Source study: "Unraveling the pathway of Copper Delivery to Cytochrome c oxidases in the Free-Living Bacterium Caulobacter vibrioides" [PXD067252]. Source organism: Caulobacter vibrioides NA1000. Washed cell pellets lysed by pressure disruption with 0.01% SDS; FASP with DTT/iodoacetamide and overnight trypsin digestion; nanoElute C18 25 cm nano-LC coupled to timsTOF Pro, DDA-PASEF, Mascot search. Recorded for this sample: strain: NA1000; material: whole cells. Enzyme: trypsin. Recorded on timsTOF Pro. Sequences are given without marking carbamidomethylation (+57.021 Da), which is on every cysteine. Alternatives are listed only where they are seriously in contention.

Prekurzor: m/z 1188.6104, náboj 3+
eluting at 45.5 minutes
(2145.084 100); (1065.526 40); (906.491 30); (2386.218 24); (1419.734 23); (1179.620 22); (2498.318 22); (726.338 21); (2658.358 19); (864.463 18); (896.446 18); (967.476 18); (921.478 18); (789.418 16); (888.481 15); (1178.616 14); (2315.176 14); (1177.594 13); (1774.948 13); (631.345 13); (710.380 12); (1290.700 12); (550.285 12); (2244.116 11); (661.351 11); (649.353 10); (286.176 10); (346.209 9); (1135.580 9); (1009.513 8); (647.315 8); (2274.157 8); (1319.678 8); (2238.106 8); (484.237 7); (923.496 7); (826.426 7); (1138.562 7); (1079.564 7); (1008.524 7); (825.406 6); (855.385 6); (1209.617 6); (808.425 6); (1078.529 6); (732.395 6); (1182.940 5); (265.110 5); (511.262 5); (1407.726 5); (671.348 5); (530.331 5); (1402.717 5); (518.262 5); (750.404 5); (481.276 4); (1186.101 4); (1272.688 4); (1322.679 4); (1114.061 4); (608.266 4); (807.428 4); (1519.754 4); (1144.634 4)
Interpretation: TAIYTVTGVGDVLEPGESLGGGAVAAIGSGGNYALAAGK
Posterior probability: 0.99
PTMs: none; Elemental formula: C156H251N41O54; Theoretical neutral mass: 3562.8155 Da; Intensity explained: 67%; Bond coverage: 21 of 38; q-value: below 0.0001; Order taken from the database: T1-I3, Y4-T5, G10-D11, P15-S18, L19-A23, G31-Y33, A34-L35, A36-K39
Peak assignments:
mz,ion
346.209,y4
530.331,y6
864.463,y9
921.478,y10
1008.524,y11
1065.526,y12
1178.616,y13
710.380,y16 2+
1774.948,y21
2274.157,y26
2658.358,y30
1407.726,y32 2+
286.176,b3
550.285,b5
649.353,b6
750.404,b7
807.428,b8
906.491,b9
1078.529,b11
1177.594,b12
1290.700,b13
1419.734,b14
2145.084,b23
2244.116,b24
2315.176,b25
2386.218,b26
1402.717,y16-NH3
631.345,b6-H2O
732.395,b7-H2O
789.418,b8-H2O
888.481,b9-H2O
1272.688,b13-H2O
1182.940,precursor-NH3 3+
484.237,PGESL internal